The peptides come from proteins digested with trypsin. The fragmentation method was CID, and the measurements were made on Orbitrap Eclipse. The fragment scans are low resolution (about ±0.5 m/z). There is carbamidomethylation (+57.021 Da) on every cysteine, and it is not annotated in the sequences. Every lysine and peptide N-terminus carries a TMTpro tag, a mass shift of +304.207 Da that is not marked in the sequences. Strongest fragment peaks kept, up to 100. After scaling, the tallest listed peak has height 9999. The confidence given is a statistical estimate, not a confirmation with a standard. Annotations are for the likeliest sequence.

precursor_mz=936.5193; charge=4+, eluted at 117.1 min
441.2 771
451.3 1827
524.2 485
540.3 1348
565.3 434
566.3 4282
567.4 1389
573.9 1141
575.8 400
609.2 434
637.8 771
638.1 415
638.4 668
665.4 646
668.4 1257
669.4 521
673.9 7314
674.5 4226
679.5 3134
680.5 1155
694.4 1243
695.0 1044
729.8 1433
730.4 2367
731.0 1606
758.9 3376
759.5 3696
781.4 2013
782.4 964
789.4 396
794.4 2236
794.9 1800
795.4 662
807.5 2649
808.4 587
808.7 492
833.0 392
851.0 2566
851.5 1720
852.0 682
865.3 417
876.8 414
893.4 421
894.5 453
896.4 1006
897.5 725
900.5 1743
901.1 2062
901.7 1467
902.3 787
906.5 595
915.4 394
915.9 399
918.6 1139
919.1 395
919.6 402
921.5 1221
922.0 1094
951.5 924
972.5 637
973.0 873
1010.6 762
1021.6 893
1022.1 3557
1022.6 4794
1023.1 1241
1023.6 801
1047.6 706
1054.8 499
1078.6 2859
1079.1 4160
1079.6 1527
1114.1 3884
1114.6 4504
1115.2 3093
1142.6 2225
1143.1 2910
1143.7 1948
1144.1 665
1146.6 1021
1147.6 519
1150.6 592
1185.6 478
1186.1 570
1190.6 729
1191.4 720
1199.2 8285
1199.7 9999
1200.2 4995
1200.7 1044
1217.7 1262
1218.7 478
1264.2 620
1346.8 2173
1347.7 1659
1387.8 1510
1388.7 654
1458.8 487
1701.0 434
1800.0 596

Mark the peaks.
y1: 451.3
y2: 566.3
y3: 679.5
y4: 807.5
y6: 1021.6
y7: 1150.6
y9: 1346.8
y9++: 673.9
y11++: 758.9
y15++: 973.0
y21++: 1264.2
b7: 1047.6
b8: 1146.6
b8++: 573.9
b9: 1217.7
b11: 1387.8
b11++: 694.4
b12: 1458.8
b15: 1800.0
b15++: 900.5
b19++: 1114.6
b20++: 1142.6
b21++: 1199.2
y4-H2O: 789.4
y12++ or b13++: 794.4
y13++ or b14++: 851.0
y16++ or b17++: 1022.1
y17++ or b18++: 1078.6
y2 iso1: 567.4
y3 iso1: 680.5
y4 iso1: 808.4
b8 iso1: 1147.6
b9 iso1: 1218.7
y9 iso1: 1347.7
b11 iso1: 1388.7

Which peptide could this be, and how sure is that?
AATQEEIVAGLAEIVNEIAGIPVEDVQLDK
Match confidence: 99%

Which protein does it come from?
Acyl carrier protein (acpP, A0A291Q7K8), residues 2 to 31.

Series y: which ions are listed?
y1, y2, y3, y4, y6, y7, y9, y11, y15 and y21.

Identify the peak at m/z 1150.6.
m/z 1150.6 represents y7, namely the last 7 residues (EDVQLDK), charge 1+.